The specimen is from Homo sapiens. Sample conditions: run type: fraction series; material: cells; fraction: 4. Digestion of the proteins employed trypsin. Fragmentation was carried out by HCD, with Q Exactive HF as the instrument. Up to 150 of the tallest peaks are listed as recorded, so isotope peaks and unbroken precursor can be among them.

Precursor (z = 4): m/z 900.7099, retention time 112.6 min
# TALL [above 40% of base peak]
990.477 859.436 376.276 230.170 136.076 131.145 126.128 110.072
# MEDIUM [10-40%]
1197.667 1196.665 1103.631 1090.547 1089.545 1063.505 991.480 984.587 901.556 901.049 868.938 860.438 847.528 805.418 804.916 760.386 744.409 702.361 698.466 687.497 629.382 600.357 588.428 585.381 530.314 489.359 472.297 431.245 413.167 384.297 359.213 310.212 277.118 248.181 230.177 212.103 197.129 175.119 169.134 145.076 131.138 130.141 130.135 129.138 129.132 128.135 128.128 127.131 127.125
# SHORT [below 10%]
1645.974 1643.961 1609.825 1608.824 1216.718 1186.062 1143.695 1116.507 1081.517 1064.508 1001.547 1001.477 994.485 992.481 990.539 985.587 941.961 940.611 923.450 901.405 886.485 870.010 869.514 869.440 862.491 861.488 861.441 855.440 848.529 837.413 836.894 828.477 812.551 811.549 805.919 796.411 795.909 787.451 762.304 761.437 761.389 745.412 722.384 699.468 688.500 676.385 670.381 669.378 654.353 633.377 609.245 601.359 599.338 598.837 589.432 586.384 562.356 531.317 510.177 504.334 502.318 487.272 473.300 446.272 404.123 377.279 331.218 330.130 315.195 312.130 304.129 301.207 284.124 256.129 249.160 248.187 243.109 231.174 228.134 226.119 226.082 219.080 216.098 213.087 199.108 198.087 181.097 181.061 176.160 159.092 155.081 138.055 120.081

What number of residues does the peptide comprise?
The peptide is 28 residues long.

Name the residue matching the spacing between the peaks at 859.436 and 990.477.
They sit 131.041 apart, and that matches methionine (M) (residue mass 131.040).

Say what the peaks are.
376.276 -> y1 +K(tmt), 489.359 -> y2 +I, 588.428 -> y3 +V, 687.497 -> y4 +V, 847.528 -> y5 +C(cam), 984.587 -> y6 +H, 1196.665 -> y8 +PD, 598.837 -> y8^2, 1608.824 -> y12, 804.916 -> y12^2, 855.440 -> y13^2 +T, 431.245 -> b2 +(tmt)-SN, 530.314 -> b3 +V, 629.382 -> b4 +V, 744.409 -> b5 +D, 859.436 -> b6 +D, 990.477 -> b7 +M, 1089.545 -> b8 +V, 654.353 -> y9-H2O^2, 795.909 -> y12-H2O^2, 502.318 -> a3, 155.081 -> PG internal, 169.134 -> PV-CO internal, 181.097 -> TP-H2O internal, 197.129 -> PV internal, 198.087 -> QS-H2O internal, 199.108 -> TP internal, 212.103 -> NP internal, 213.087 -> PD internal, 216.098 -> QS internal, 228.134 -> VQ internal, 256.129 -> TPG internal, 284.124 -> PGE internal, 310.212 -> PVL internal, 330.130 -> VDD internal, 413.167 -> PGEE internal, 510.177 -> PDHC(cam) internal, 609.245 -> PDHC(cam)V internal, 110.072 -> imm H, 136.076 -> imm Y, 230.170 -> cleaved tag, 126.128 -> reporter ion, 127.125 -> reporter ion, 127.131 -> reporter ion, 128.128 -> reporter ion, 128.135 -> reporter ion, 129.132 -> reporter ion, 129.138 -> reporter ion, 130.135 -> reporter ion, 130.141 -> reporter ion, 131.138 -> reporter ion, 131.145 -> reporter ion, 231.174 -> cleaved tag iso1, 377.279 -> y1 iso1, 531.317 -> b3 iso1, 589.432 -> y3 iso1, 599.338 -> y8^2 iso1, 688.500 -> y4 iso1, 745.412 -> b5 iso1, 796.411 -> y12-H2O^2 iso1, 805.418 -> y12^2 iso1, 805.919 -> y12^2 iso2, 848.529 -> y5 iso1, 860.438 -> b6 iso1, 861.441 -> b6 iso2, 985.587 -> y6 iso1, 991.480 -> b7 iso1, 992.481 -> b7 iso2, 1090.547 -> b8 iso1, 1197.667 -> y8 iso1, 1609.825 -> y12 iso1

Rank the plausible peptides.
(tmt)-SNVVDDMVQSNPVLYTPGEEPDHC(cam)VVIK(tmt)
Estimated confidence: 99%
Could also be: none found

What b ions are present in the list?
b2, b3, b4, b5, b6, b7 and b8.

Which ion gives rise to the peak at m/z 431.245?
m/z 431.245 = b2; the first 2 residues (SN), charge 1+.

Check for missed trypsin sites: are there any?
No, none.

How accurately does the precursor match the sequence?
m/z (calc) = 900.7086; error = +1.4 ppm.